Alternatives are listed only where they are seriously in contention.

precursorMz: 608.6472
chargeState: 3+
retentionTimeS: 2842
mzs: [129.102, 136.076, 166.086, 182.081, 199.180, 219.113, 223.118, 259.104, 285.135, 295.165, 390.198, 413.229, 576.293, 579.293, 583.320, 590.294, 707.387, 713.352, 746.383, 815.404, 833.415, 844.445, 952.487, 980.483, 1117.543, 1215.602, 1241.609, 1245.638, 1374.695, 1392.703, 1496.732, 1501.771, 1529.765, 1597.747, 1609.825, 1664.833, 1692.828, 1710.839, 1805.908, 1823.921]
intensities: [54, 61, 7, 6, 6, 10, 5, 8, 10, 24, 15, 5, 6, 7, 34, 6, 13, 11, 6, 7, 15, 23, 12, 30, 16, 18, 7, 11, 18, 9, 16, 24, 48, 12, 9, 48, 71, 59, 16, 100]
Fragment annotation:
136.08,imm(Y)
285.14,FH internal
295.17,y(2)
413.23,FHK internal
576.29,KFHY internal
579.29,y(4)
583.32,b(5)
707.39,y(5)
746.38,b(6)
815.40,b(7)-H2O
833.42,b(7)
844.45,y(6)
952.49,a(8)
980.48,b(8)
1117.54,b(9)
1241.61,y(9)
1245.64,b(10)
1374.70,b(11)-H2O
1392.70,b(11)
1501.77,a(12)
1529.77,b(12)
1664.83,a(13)
1692.83,b(13)
1710.84,y(13)
1823.92,p
Possible sequences:
* LPRTDYSFHKFHYL, 0.99
PTMs: none | Formula: C88H122N22O21 | Calculated monoisotopic mass: 1822.9155 Da | Matched intensity: 77% | Bond coverage: 10 of 13 | Protein: HLA class II histocompatibility antigen, DP alpha 1 chain (HLA-DPA1, P20036) | Observed mass: 1822.920 Da | Residues whose order the peaks leave open: P2-D5

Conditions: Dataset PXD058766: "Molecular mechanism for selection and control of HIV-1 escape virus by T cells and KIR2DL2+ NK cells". The study's record names Homo sapiens and Human immunodeficiency virus 1. Recorded for this sample: strain: CD4.221-C*12:02; material: B lymphoblastoid cells; treatment: HIV-1 NL4-3 PolV472A infection; genotype: virus Pol V472A mutant; time: 3 days post infection; extract: HLA class I peptides (W6/32 immunoprecipitation); fraction: odd fraction pool. Take into account that no protease digestion was applied to these peptides. Run on Q Exactive HF.